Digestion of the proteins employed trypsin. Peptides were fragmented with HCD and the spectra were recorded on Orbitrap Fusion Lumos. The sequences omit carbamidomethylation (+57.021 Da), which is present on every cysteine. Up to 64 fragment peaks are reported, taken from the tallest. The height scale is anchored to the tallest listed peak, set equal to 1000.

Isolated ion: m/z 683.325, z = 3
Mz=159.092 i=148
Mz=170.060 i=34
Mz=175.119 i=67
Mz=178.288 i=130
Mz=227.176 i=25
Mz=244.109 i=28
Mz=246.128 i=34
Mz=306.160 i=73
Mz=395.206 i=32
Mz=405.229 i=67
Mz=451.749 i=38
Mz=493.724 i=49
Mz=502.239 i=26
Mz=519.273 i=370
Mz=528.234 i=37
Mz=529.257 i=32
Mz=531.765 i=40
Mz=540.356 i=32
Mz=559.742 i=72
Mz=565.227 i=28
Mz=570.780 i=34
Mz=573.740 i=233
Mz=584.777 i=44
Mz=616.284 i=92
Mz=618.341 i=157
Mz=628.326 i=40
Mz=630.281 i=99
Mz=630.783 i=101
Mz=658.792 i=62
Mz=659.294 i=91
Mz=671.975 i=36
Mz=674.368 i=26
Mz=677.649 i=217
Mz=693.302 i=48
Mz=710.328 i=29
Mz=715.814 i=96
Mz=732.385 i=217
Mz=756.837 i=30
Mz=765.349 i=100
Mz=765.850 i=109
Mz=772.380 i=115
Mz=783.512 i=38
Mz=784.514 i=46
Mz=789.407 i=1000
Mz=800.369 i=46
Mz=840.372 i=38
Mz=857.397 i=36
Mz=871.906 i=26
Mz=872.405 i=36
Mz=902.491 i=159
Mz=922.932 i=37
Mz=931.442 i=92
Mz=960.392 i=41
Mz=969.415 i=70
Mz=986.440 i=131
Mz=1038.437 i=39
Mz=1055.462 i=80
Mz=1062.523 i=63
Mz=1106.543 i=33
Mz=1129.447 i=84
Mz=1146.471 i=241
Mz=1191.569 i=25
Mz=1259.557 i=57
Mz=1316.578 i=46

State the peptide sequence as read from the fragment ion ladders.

Precursor at m/z 683.325 and 3+, hence neutral mass 2046.953 Da.

Here is the y series, read from the C-terminus and starting from water plus a proton (19.018):
y1 175.119: +156.101 = R
y2 306.160: +131.041 = M
y3 405.229: +99.069 = V
y4 519.273: +114.044 = N
y5 618.341: +99.068 = V
y6 732.385: +114.044 = N
y7 789.407: +57.022 = G
y8 902.491: +113.084 = L/I
y9 1062.523: +160.032 = C(+57.02)
y10 1191.569: +129.046 = E
Subtracting the last y ion from MH+: 856.39 = a gap of unknown composition

b ions in order from the N-terminus, measured from a proton (1.007):
b2 244.109: +243.102 = a gap that fits D + Q, or E + N, or G + W (order open)
b? 710.328: +466.219 = a gap of unknown composition
b? 857.397: +147.069 = F
b? 986.440: +129.043 = E
b? 1146.471: +160.031 = C(+57.02)
b? 1259.557: +113.086 = L/I
b? 1316.578: +57.021 = G

These singly charged ions give only part of the sequence: (243.102 Da)(466.219 Da)FECLGNVNVMR. Read L as L or I.

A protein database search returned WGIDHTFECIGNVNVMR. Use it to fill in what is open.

WG accounts for the 243.102 gap (calc. 243.101).
IDHT accounts for the 466.219 gap (calc. 466.218).
The whole peptide comes to 2046.940 Da, against 2046.953 measured.

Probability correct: 0.99
Ions assigned: 159.092 immonium W, 175.119 y1, 244.109 b2, 306.160 y2, 395.206 y7++, 405.229 y3, 451.749 y8++, 493.724 b8++, 519.273 y4, 531.765 y9++, 573.740 b9++, 618.341 y5, 630.281 b10++, 630.783 b10++ M+1, 658.792 b11++, 659.294 b11++ M+1, 677.649 p-NH3+++, 710.328 b6, 715.814 b12++, 732.385 y6, 756.837 b13-NH3++, 765.349 b13++, 765.850 b13++ M+1, 772.380 y7-NH3, 789.407 y7, 857.397 b7, 871.906 b15++, 872.405 b15++ M+1, 902.491 y8, 922.932 y16-NH3++, 931.442 y16++, 986.440 b8, 1062.523 y9, 1146.471 b9, 1191.569 y10, 1259.557 b10, 1316.578 b11